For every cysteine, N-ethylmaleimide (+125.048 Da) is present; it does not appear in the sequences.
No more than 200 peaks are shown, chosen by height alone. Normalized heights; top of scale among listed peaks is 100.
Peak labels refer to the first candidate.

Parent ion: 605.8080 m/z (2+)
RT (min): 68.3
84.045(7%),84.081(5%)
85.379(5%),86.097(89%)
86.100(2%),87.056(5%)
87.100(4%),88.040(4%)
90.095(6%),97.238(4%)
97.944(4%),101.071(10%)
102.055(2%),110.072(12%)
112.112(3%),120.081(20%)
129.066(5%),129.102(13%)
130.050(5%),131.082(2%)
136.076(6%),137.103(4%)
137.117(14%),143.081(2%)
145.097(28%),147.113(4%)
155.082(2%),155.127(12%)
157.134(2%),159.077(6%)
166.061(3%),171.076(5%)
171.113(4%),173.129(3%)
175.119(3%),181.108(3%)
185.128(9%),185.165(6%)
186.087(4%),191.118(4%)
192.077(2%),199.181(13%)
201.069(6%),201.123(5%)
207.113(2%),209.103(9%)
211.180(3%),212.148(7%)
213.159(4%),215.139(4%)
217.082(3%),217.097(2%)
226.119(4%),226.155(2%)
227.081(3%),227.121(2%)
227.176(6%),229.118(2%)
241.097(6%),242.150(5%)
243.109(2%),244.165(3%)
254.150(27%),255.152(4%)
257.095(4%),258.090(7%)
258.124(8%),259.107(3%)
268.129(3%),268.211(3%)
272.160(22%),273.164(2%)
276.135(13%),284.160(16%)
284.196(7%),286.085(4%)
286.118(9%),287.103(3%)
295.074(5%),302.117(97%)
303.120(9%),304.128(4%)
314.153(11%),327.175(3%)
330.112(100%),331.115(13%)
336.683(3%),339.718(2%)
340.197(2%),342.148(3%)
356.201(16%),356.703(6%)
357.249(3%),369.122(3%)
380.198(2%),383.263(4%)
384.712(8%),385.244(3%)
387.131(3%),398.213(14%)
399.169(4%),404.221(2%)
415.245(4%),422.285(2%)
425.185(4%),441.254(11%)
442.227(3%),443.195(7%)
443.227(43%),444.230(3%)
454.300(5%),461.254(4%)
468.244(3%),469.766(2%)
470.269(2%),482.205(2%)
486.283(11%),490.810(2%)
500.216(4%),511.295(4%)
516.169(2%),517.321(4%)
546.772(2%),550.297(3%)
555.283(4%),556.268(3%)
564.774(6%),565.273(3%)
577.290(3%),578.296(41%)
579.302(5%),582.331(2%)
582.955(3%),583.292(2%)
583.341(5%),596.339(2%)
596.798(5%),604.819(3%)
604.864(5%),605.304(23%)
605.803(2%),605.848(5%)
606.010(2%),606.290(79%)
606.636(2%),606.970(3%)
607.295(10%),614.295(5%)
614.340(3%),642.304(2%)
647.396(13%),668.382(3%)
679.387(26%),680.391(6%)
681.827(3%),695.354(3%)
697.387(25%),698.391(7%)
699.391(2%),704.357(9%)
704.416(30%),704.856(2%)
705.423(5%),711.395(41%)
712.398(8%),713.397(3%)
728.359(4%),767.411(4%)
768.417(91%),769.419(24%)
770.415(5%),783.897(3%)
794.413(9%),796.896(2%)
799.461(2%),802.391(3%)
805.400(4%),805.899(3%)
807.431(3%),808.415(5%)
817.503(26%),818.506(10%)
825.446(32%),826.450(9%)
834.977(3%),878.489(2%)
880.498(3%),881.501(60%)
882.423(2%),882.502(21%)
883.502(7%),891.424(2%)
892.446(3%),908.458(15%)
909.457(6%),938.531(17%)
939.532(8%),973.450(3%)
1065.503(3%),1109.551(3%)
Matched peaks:
155.127 y1 +K(+8.01)
268.211 y2 +L
415.245 y3 +M(+15.99)
486.283 y4 +A
614.340 y5 +Q
711.395 y6 +P
356.201 y6^2
768.417 y7 +G
384.712 y7^2
881.501 y8 +L
441.254 y8^2
1109.551 y9 +C
555.283 y9^2
330.112 b2 +TC
443.195 b3 +L
500.216 b4 +G
137.117 y1-18
422.285 y4-64
647.396 y6-64
704.416 y7-64
817.503 y8-64
546.772 y9-17^2
425.185 b3-18
482.205 b4-18
302.117 a2
596.798 p-18^2
605.803 p^2
155.082 int GP
171.113 int LG
226.119 int PQ
314.153 int CL-28
342.148 int CL
399.169 int CLG
84.045 imm(Q-17)
86.097 imm(L/I)
101.071 imm(Q)
87.100 imm(L/I) isotope
303.120 a2 isotope
331.115 b2 isotope
356.703 y6^2 isotope
705.423 y7-64 isotope
712.398 y6 isotope
713.397 y6 2nd isotope
769.419 y7 isotope
818.506 y8-64 isotope
882.502 y8 isotope
883.502 y8 2nd isotope
Suggested sequence: TCLGPQAM(+15.99)LK(+8.01)
P(correct): 0.99
Competing matches: nothing close
Theoretical neutral mass: 1209.5977 Da | Precursor error: +3.1 ppm | Share of listed intensity explained: 45% | Bond coverage: 9 of 9 | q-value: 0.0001 | Precursor neutral mass: 1209.601 Da | Residues whose order the peaks leave open: none

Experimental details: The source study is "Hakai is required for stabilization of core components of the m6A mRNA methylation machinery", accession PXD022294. The sample was taken from Drosophila melanogaster. Recorded for this sample: strain: S2R+; material: cells; silac mix: Hakai knockdown (heavy) vs lacZ control knockdown (light), forward. The peptides come from proteins digested with trypsin. Instrument and fragmentation method: Q Exactive Plus, HCD.